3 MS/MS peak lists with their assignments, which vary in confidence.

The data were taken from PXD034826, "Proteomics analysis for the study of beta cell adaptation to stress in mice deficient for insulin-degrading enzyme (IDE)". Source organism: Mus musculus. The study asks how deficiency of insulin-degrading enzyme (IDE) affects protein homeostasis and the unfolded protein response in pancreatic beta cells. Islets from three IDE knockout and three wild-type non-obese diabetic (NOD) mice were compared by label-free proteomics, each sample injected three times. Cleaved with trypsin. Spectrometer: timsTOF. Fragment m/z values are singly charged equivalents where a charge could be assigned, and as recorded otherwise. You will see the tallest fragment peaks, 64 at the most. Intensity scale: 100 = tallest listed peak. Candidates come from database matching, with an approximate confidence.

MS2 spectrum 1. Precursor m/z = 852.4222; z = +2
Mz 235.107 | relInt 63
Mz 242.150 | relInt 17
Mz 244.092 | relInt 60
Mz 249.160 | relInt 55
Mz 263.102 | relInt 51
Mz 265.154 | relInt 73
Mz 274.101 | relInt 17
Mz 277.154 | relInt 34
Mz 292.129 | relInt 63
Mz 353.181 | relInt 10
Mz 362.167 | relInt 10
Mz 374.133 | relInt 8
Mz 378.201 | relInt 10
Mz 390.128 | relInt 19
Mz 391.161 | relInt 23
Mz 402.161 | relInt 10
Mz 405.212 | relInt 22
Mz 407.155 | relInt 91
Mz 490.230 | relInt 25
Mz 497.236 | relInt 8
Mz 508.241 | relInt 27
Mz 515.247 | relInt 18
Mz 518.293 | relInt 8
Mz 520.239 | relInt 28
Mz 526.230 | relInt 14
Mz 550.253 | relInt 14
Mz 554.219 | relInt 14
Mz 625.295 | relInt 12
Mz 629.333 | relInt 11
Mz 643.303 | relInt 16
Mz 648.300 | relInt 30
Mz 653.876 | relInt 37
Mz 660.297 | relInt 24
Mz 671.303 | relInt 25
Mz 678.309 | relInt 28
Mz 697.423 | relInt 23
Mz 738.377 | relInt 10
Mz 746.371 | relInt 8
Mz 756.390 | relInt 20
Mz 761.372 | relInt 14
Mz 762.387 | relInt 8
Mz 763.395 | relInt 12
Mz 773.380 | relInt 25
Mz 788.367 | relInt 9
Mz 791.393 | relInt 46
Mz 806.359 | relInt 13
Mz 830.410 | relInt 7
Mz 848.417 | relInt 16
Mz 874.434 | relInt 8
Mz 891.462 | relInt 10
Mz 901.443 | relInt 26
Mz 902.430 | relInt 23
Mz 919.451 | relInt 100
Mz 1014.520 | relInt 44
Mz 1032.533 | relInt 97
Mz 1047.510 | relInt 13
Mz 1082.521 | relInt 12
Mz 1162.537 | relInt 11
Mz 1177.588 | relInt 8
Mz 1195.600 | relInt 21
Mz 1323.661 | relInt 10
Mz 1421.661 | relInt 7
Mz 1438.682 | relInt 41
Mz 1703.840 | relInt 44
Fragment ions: nothing assigned
Top candidate: not identified
Observed mass: 1702.830 Da

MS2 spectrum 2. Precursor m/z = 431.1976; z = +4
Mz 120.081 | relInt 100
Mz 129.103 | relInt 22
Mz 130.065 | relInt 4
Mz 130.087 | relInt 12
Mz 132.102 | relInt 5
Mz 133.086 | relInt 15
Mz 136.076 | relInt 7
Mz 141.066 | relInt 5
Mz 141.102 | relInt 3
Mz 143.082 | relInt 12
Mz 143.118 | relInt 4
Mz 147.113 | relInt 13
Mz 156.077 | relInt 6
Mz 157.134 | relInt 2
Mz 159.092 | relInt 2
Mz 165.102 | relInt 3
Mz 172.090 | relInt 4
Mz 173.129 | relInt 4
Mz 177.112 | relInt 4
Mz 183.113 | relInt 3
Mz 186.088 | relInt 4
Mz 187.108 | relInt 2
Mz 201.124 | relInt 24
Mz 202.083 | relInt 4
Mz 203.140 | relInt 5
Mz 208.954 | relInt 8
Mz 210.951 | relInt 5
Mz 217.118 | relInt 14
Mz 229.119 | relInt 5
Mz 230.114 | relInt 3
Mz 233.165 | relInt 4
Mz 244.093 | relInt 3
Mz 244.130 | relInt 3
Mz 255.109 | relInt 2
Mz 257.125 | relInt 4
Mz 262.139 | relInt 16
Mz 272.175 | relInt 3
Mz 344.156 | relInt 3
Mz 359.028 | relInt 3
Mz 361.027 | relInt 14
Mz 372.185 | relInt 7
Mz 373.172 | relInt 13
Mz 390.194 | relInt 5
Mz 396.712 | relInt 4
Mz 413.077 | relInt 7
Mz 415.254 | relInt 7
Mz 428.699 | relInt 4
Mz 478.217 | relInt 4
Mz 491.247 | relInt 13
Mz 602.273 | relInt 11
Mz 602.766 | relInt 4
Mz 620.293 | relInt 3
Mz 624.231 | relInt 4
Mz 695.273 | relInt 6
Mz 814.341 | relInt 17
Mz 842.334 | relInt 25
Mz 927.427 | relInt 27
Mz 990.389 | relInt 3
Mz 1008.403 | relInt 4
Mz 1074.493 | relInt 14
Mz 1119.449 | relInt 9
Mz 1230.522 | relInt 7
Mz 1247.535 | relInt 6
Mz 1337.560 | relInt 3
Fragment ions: nothing assigned
Top candidate: unidentified
Observed mass: 1720.761 Da

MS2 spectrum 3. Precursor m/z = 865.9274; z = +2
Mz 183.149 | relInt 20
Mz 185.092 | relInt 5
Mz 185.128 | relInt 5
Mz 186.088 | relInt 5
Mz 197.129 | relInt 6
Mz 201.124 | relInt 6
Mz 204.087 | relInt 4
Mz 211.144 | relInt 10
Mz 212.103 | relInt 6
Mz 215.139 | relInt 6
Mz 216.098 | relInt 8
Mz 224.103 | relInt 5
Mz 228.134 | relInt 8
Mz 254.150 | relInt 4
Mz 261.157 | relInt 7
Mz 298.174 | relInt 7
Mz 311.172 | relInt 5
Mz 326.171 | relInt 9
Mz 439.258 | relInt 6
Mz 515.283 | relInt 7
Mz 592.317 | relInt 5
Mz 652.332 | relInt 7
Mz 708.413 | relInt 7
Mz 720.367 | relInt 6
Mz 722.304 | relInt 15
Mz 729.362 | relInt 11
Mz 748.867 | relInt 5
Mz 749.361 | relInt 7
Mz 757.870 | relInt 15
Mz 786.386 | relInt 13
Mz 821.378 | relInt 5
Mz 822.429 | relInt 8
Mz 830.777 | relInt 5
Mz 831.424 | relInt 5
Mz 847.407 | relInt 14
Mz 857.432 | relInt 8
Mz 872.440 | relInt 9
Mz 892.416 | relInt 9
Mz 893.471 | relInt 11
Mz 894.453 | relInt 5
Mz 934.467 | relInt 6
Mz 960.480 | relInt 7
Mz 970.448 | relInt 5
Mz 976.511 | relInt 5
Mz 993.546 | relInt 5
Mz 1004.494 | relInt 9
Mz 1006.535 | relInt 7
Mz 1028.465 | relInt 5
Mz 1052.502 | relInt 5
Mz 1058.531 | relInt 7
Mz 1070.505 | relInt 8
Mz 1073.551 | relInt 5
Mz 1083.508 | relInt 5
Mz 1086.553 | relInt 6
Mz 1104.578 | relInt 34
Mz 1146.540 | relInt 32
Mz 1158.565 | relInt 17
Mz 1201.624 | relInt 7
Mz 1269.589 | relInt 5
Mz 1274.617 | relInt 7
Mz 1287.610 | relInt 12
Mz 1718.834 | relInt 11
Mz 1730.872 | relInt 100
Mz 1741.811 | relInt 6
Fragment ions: nothing assigned
Top candidate: not identified
Observed mass: 1729.840 Da